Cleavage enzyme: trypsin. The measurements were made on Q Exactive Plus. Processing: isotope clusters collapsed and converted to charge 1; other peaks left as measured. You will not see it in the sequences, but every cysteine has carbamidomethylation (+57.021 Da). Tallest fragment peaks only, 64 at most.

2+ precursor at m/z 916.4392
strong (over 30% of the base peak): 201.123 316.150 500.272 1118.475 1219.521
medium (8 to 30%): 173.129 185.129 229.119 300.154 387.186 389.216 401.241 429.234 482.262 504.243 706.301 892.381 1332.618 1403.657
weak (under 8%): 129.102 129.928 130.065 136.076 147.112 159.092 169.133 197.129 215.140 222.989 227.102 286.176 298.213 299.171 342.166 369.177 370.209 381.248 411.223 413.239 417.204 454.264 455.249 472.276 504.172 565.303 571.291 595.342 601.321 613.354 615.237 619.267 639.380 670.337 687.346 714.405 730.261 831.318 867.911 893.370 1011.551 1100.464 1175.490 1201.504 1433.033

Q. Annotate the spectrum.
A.
ion	m/z
y1 +K	147.11
y4 +GNA	389.22
y5 +D	504.24
y6 +D	619.27
y7 +S	706.30
y8 +W	892.38
y10 +PE	1118.48
y11 +T	1219.52
y12 +I	1332.62
y13 +A	1403.66
b2 +SL	201.12
b3 +D	316.15
b4 +I	429.23
b5 +A	500.27
b6 +I	613.35
b7 +T	714.41
y1-H2O	129.10
y10-H2O	1100.46
y11-H2O	1201.50
b4-H2O	411.22
b5-H2O	482.26
b6-H2O	595.34
a2	173.13
a4	401.24
a5	472.28
int. IA	185.13
int. IT-H2O	197.13
int. IT	215.14
int. PE	227.10
int. LD	229.12
int. AIT	286.18
int. IAI	298.21
int. DIA	300.15
int. LDIA	413.24
int. WSDD	504.17
int. PEWSD	615.24
imm W	159.09

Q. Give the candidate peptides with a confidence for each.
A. {"SLDIAITPEWSDDGNAK": "99%"}

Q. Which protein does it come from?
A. Uncharacterized protein (NVIE_014350, A0A060HQ49), residues 49 to 65.

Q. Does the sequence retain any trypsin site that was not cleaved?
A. Missed sites: 0.

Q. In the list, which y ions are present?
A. y1, y4, y5, y6, y7, y8, y10, y11, y12 and y13.

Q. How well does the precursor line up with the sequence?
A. Error in ppm: +0.1 (calculated m/z 916.4391).